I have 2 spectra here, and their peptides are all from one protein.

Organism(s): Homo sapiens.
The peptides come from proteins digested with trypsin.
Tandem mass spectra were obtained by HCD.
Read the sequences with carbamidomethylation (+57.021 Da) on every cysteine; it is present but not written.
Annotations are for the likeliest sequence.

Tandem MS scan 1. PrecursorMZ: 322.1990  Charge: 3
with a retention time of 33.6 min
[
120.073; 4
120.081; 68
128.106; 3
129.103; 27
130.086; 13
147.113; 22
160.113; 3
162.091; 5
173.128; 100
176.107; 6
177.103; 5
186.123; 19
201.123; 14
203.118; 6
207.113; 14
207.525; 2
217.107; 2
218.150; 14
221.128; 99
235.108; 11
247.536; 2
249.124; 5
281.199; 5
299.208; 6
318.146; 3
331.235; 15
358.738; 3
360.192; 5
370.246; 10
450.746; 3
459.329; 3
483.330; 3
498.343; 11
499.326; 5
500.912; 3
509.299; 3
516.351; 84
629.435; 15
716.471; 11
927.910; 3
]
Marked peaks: 120.081 -> imm(F) | 129.103 -> y1-H2O | 130.086 -> y1-NH3 | 147.113 -> y1 | 186.123 -> internal-GK | 201.123 -> y2-NH3 | 207.113 -> internal-FS-CO | 218.150 -> y2 | 221.128 -> a2 | 235.108 -> internal-FS | 249.124 -> b2 | 299.208 -> internal-IGK | 318.146 -> b3-H2O | 331.235 -> y3 | 358.738 -> y7 2+ | 370.246 -> internal-GKIA | 459.329 -> y4 | 499.326 -> y5-NH3 | 516.351 -> y5 | 629.435 -> y6 | 716.471 -> y7
Best match: TFSIGKIAK (confidence 99%)

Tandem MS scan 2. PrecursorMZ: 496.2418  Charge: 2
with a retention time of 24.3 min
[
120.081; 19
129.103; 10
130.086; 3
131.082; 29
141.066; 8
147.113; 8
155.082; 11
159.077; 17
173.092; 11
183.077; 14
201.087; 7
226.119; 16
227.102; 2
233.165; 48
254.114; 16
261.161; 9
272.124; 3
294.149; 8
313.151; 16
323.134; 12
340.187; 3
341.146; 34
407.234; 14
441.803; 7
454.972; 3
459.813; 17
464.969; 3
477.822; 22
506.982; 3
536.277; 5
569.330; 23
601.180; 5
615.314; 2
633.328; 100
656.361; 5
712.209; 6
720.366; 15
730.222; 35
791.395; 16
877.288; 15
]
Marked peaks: 129.103 -> y1-H2O | 130.086 -> y1-NH3 | 131.082 -> internal-AS-CO | 141.066 -> internal-AS-H2O | 147.113 -> y1 | 159.077 -> internal-AS | 173.092 -> a2 | 183.077 -> b2-H2O | 201.087 -> b2 | 227.102 -> internal-PE | 254.114 -> b3-H2O | 272.124 -> b3 | 294.149 -> y2 | 340.187 -> internal-PEL | 341.146 -> b4-H2O | 407.234 -> y3 | 536.277 -> y4 | 569.330 -> y5-CH4SO | 615.314 -> y5-H2O | 633.328 -> y5 | 656.361 -> y6-CH4SO | 720.366 -> y6 | 791.395 -> y7
Best match: EAASPELM(ox)K (confidence 99%)

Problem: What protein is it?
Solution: Advillin (AVIL, O75366).

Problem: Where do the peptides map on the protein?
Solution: EAASPELMK (213-221), TFSIGKIAK (358-366).

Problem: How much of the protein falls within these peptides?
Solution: Coverage: 18 of 819 residues, 2%.